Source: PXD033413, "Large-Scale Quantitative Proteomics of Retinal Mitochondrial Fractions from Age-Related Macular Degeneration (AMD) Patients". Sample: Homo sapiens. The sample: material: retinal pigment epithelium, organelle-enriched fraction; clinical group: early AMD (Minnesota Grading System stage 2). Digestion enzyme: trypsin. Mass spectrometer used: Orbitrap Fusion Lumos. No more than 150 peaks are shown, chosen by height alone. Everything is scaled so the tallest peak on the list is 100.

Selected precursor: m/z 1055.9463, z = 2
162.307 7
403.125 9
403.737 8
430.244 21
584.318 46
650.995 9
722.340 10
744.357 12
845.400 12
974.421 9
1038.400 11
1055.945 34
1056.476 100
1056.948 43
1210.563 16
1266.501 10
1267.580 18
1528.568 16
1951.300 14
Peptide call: ATVC[Carbamidomethyl]DC[Carbamidomethyl]HGHVETC[Carbamidomethyl]PGPWK
ID confidence: 0.90
Mods: carbamidomethylation on C4, carbamidomethylation on C6 and carbamidomethylation on C13; Precursor error: -1.8 ppm; Backbone bonds with an ion: 8 of 17; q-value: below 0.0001; Protein: Cadherin-3 (CDH3, P22223); Protein's organism: Homo sapiens; Observed mass: 2109.878 Da; Order not fixed by the main ion series: A1-H7, P14-G15, P16-K18
Peaks accounted for: y3 (430.244); y5 (584.318); y6 (744.357); y7 (845.400); y8 (974.421); y10 (1210.563); y11 (1267.580); b9 (1038.400); b11 (1266.501); precursor^2 (1055.945)